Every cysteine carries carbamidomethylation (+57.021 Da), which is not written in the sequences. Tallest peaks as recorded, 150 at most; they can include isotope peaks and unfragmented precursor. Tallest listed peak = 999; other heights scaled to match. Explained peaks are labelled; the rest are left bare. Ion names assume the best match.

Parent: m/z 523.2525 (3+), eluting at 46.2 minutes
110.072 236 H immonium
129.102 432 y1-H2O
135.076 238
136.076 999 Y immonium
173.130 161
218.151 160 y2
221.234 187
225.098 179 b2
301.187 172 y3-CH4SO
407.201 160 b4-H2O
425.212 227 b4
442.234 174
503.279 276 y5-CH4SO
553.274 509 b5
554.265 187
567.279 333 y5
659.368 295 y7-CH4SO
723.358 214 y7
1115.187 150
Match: HSSIQYEGVTTM(+15.99)AK (0.90)
Mods: oxidation on M12
Formula: C66H106N18O24S
Error: +0.5 ppm
Organism: Streptococcus pneumoniae
Neutral mass: 1566.736 Da

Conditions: The study covers Streptococcus pneumoniae TIGR4 and Streptococcus pneumoniae D39. Digestion enzyme: trypsin. Mass spectrometer: Q Exactive HF.